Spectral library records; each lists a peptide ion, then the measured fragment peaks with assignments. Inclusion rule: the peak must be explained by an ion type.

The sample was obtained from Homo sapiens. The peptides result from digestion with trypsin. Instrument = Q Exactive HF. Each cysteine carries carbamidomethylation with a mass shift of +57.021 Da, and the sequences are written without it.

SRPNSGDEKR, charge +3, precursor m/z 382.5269
102.0556, 103 "imm(E)"
112.0874, 103 "imm(R-NH3)"
145.0606, 49 "SG internal"
152.1106, 51 "y2++"
175.1184, 700 "y1"
207.6262, 999 "y3-H2O++"
212.1034, 82 "PN internal"
216.6312, 183 "y3++"
227.1137, 473 "b2-NH3"
244.1399, 280 "b2"
271.6349, 52 "b5++"
274.1468, 72 "y4++"
303.2132, 447 "y2"
414.2408, 66 "y3-H2O"
432.2556, 413 "y3"
455.2366, 619 "b4"
547.2799, 268 "y4"
604.3046, 336 "y5"
691.3360, 80 "y6"
714.3162, 287 "b7"
Confidence in the match: almost certain

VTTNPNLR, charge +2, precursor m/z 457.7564
112.0877, 105 "imm(R-NH3)"
158.0934, 88 "y1-NH3"
173.1282, 462 "a2"
175.1195, 707 "y1"
183.1136, 227 "b2-H2O"
201.1245, 330 "b2"
250.1558, 83 "y4++"
288.2032, 66 "y2"
482.2719, 73 "y4-NH3"
499.2999, 997 "y4"
596.3173, 76 "y5-NH3"
613.3422, 390 "y5"
714.3925, 999 "y6"
815.4399, 400 "y7"
Confidence in the match: almost certain